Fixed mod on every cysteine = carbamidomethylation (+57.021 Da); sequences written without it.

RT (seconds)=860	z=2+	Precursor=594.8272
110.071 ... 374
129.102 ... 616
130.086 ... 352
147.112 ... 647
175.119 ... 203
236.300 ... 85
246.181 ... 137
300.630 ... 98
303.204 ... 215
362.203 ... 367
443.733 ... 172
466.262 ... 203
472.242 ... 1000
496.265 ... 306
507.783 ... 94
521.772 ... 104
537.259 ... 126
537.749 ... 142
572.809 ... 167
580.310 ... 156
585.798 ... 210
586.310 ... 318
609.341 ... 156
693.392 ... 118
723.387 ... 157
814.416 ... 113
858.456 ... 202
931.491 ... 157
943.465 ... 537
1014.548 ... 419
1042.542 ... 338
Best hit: TRTHINYGVK - confident, 99%
Mods: none; Monoisotopic mass: 1187.6411 Da; Error: -1.1 ppm; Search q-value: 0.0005; Termini: one end was not made by the enzyme; Order taken from the database: T1-R2, T3-H4
Annotated peaks:
mz,ion
110.071,imm(H)
129.102,y1-H2O
130.086,y1-NH3
147.112,y1
246.181,y2
303.204,y3
362.203,b6++
443.733,b7++
466.262,y4
472.242,b8++
496.265,b4
521.772,b9++
580.310,y5
586.310,precursor-NH3++
609.341,b5
693.392,y6
723.387,b6
931.491,y8
943.465,b8
1014.548,a9
1042.542,b9

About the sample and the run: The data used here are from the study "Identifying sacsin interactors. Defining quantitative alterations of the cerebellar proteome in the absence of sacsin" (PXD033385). Species in the dataset: Homo sapiens and Mus musculus. Experimental condition: strain: C57BL/6; material: cerebellum; genotype: wild type; extract: whole tissue lysate (8 M urea); method: Orbitrap Exploris 480. Protease used: trypsin. Fragmentation used: HCD.